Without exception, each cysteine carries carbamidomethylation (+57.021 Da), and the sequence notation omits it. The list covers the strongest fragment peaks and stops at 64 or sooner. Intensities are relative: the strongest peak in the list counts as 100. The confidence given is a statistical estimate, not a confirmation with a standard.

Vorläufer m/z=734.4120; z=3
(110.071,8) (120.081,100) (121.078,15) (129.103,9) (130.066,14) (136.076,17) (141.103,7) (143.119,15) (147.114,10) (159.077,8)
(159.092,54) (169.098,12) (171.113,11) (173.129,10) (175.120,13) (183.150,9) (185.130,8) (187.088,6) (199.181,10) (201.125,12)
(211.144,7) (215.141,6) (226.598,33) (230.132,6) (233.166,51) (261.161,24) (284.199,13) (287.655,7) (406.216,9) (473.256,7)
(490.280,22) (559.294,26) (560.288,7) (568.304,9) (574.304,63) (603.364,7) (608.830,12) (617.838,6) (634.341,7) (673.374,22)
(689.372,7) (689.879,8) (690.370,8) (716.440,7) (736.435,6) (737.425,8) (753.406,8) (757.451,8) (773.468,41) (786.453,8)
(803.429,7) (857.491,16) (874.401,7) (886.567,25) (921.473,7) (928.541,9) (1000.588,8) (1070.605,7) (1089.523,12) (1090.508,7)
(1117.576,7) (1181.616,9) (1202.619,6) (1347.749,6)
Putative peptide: AVIFVDNSGADIILGILPFAR - 0.90
Modifications: none
Elemental formula: C103H165N25O28
Calculated monoisotopic mass: 2200.2256 Da
Error: -5.2 ppm
Backbone bonds with an ion: 10 of 20
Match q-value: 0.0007
Order not fixed by the main ion series: A1-V2, F4-D11, P18-A20
Explained peaks:
m/z 120.08: immonium F
m/z 773.47: y7
m/z 886.57: y8
m/z 490.28: y4
m/z 143.12: a2
m/z 175.12: y1
m/z 284.20: b3
m/z 1089.52: b11
m/z 171.11: b2
m/z 473.26: y4-NH3
m/z 716.44: y6
m/z 603.36: y5
m/z 1202.62: b12

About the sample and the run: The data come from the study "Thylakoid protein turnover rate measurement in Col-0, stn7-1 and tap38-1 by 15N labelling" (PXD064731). Organism of origin: Arabidopsis thaliana. The study asks how state transitions affect thylakoid protein turnover in Arabidopsis. In vivo 15N labelling was used to measure turnover rates in wild type Col-0 and in stn7-1 and tap38-1 knockout mutants, which are locked in State I and State II respectively. Only two wild-type runs, at labelling time points T0 and T1, are present here. Thylakoid proteins reduced (TCEP), alkylated (iodoacetamide), trypsin in-solution digest, C18 desalting; nano-LC (Ultimate 3000, PepMap C18) on Orbitrap Exploris 240 with a long acetonitrile gradient; 15N metabolic labelling for turnover. The digesting enzyme was trypsin. Mass spectrometer: Orbitrap Exploris 240. Fragmentation method: HCD.